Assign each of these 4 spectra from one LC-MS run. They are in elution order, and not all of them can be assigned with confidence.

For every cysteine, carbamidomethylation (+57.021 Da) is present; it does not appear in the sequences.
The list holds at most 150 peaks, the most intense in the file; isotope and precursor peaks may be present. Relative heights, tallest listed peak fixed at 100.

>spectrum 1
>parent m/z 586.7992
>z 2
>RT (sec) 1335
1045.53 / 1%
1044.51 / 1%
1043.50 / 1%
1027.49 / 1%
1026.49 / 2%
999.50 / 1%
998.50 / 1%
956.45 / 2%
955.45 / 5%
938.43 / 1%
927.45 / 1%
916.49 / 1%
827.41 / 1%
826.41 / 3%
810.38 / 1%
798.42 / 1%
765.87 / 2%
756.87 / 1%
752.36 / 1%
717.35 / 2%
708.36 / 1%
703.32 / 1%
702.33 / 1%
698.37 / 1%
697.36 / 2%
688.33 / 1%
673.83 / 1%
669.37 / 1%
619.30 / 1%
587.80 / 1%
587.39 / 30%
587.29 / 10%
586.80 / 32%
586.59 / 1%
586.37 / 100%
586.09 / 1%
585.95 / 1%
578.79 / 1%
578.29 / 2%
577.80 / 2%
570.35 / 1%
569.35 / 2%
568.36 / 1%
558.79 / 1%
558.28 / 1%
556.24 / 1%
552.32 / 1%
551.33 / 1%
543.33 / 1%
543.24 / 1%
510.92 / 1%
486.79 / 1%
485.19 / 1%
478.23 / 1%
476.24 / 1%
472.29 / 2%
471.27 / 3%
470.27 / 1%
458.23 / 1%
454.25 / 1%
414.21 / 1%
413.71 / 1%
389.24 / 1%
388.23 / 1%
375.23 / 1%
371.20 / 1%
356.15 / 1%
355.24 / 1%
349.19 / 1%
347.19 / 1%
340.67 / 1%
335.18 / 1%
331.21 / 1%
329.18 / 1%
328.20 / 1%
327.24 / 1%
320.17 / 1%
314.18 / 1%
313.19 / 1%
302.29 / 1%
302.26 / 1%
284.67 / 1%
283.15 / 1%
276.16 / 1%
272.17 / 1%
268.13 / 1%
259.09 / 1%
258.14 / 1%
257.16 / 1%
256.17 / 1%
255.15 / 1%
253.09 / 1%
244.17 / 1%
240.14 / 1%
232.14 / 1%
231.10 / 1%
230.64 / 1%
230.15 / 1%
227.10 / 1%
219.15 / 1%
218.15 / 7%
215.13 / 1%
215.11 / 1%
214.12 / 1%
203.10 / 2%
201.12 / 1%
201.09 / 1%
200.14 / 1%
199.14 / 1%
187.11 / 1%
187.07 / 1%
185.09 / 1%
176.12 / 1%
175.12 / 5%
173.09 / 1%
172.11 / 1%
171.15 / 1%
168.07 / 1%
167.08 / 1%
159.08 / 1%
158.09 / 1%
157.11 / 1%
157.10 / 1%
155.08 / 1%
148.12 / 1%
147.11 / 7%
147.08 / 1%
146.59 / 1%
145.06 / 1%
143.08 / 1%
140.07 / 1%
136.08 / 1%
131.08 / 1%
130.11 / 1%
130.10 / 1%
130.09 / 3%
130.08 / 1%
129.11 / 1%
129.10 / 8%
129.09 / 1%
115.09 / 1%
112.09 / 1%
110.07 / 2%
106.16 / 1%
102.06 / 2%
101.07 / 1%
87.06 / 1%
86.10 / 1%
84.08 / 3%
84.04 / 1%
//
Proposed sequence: RSLNPEEEAK
Certainty: strong
Close rivals: none close
Marked peaks:
prec²⁺ 586.80
y1-H2O 129.10
y1 147.11
y2 218.15
b8 955.45
b4 471.27
imm K-NH3 84.08
b7 826.41
y1-NH3 130.09
prec-NH3²⁺ 578.29
b9 1026.49
b6 697.36
imm E 102.06
b8 iso1 956.45
prec-H2O²⁺ 577.80
y3-H2O 329.18
a8 927.45
y2-H2O 200.14
y3 347.19
y4 476.24
a9 998.50
internal EE-CO 231.10
b9 iso1 1027.49
y6 702.33
imm R-NH3 112.09
b7 iso1 827.41
b6 iso1 698.37
b6²⁺ 349.19
imm L/I 86.10
b7²⁺ 413.71
imm E-H2O 84.04
y2-NH3 201.12
internal PEE 356.15
internal PE 227.10
internal EE 259.09
y4-H2O 458.23
imm N 87.06
y1 iso1 148.12
b5²⁺ 284.67
a6 669.37
internal PEEE 485.19
a9 iso1 999.50
y2 iso1 219.15
b8²⁺ 478.23
a1 129.11
b6-NH3²⁺ 340.67
internal EA-CO 173.09
b7²⁺ iso1 414.21
b4-NH3 454.25
b8-NH3 938.43
internal EA 201.09

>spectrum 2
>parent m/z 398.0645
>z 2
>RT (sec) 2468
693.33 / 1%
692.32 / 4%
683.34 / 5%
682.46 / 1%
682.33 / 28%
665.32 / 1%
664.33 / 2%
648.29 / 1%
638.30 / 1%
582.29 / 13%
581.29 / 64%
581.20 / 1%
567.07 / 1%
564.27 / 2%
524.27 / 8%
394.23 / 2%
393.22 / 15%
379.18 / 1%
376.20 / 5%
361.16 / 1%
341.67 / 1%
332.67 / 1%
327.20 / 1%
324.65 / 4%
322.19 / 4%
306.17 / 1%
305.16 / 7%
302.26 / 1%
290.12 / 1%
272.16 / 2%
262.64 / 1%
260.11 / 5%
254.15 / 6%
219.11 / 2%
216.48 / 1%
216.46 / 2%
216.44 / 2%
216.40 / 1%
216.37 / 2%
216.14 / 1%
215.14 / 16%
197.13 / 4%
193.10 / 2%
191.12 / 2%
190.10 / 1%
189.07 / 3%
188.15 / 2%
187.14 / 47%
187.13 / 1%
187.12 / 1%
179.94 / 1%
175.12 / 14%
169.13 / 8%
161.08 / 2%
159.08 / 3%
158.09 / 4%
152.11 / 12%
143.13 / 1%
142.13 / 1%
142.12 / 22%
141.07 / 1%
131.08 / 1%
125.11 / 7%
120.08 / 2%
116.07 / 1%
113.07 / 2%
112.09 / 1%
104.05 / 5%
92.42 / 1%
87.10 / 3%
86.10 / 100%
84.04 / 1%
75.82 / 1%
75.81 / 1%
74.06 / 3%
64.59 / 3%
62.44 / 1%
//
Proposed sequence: not identified

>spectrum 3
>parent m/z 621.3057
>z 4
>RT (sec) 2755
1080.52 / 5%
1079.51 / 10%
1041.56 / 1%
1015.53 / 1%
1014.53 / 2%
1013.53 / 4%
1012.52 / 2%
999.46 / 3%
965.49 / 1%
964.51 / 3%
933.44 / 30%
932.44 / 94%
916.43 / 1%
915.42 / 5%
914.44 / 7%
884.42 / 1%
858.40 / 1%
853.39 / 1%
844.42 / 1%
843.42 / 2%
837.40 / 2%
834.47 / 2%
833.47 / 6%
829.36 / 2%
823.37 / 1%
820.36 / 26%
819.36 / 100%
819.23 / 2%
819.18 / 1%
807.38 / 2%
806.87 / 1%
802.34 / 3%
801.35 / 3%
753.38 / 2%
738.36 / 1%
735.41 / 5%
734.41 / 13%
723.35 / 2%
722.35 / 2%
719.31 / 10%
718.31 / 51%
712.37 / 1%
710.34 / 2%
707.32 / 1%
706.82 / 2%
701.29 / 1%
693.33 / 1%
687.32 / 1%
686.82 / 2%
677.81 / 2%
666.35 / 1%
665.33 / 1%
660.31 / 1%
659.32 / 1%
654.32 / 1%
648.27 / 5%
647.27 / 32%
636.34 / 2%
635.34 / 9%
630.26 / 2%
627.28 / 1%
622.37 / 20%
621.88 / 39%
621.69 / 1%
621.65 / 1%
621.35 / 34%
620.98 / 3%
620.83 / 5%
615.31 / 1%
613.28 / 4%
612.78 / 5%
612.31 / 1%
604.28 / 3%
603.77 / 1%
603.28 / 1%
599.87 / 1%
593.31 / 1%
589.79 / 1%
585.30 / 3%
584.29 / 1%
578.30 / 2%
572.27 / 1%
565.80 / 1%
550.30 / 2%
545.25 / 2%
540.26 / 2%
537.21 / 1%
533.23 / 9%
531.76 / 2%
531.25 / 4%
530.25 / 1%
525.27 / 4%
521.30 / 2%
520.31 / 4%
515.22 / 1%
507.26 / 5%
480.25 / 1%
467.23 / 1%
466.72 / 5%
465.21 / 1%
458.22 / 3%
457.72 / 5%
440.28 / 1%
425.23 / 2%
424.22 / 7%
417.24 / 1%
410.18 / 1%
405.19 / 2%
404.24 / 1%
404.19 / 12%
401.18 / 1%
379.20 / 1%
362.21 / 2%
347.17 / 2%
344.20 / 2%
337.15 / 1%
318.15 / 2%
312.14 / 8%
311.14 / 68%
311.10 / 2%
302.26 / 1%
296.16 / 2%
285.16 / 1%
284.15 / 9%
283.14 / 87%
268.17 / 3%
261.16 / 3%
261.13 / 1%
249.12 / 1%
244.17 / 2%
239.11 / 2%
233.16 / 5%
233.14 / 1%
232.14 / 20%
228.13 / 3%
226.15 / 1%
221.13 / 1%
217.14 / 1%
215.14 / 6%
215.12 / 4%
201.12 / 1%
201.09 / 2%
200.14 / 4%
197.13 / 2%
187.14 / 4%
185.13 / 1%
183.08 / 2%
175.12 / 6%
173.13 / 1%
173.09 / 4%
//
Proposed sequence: unassigned
Some peaks fit a peptide that may have been co-isolated: YFLTANEGDGR [z=2] - y1 175.12, y2 232.14, b2 311.14, y3 347.17, y4 404.19, b3 424.22, b4 525.27, y5 533.23, y6 647.27, y7 718.31, y8 819.36, y9 932.44, y10 1079.51

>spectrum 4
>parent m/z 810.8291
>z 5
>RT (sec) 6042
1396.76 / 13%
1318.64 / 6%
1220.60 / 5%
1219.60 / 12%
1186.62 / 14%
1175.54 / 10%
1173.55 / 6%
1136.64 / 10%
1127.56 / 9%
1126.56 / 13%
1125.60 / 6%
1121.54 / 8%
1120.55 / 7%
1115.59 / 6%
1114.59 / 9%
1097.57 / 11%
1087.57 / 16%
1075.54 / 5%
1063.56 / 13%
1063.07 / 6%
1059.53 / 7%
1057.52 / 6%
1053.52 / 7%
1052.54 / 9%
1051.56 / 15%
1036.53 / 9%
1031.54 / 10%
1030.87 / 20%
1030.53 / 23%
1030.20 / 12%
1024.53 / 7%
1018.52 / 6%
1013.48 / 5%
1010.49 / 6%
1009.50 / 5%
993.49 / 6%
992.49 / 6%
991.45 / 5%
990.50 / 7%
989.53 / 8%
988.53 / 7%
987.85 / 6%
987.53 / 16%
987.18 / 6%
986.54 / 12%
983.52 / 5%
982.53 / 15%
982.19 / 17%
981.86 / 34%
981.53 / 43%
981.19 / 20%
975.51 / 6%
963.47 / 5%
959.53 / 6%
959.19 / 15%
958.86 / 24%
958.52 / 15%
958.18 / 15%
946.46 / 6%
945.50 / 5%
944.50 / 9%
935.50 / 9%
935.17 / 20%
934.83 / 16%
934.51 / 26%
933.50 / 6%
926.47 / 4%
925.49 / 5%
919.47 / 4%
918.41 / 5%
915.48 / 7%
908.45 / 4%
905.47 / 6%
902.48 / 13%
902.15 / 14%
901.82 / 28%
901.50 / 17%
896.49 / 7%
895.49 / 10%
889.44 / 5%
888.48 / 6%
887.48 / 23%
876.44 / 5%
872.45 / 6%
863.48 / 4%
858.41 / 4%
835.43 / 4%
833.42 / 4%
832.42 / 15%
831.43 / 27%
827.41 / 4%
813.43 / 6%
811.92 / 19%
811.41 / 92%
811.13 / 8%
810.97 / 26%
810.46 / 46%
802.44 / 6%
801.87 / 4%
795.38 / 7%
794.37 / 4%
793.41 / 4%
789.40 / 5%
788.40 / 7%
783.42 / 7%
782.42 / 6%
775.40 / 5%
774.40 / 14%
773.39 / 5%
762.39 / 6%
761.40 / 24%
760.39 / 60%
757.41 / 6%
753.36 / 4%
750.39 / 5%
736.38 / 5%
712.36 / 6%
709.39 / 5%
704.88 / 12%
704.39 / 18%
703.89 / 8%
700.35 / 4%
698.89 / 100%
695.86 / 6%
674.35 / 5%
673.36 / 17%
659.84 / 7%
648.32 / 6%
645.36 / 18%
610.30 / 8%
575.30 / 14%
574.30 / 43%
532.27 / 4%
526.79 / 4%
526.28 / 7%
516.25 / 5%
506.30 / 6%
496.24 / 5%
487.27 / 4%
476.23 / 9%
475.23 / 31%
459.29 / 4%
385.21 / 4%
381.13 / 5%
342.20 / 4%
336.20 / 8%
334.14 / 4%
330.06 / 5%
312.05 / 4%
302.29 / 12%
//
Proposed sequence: VVHGLEFIPLPLHGDQLVALTHAEDVASM(+15.99)LASVVGNER
Certainty: strong
Close rivals: none close
Marked peaks:
y7 760.39
y5 574.30
y4 475.23
y8 831.43
b26³⁺ 934.51
y7 iso1 761.40
b26³⁺ iso2 935.17
y6 673.36
b25³⁺ 901.50
b26³⁺ iso1 934.83
b27³⁺ 958.18
y5 iso1 575.30
b31³⁺ 1097.57
b8 895.49
b26³⁺ iso3 935.50
y9 944.50
y4 iso1 476.23
y30³⁺ 1052.54
b3 336.20
y7 iso2 762.39
b28³⁺ 987.18
y8-H2O 813.43
b7 782.42
b5 506.30
y9 iso1 945.50

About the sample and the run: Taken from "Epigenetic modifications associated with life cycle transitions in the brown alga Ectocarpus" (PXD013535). Species of origin: Ectocarpus siliculosus. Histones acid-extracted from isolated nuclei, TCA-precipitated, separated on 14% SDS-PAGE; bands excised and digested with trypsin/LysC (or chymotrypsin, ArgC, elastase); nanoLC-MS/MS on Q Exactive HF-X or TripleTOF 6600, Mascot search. Sample conditions: strain: Ec32; material: histones from isolated nuclei; extract: acid-extracted histones, SDS-PAGE gel band, protease digest. The protein sample was treated with trypsin for digestion. These are HCD spectra acquired on Q Exactive HF-X.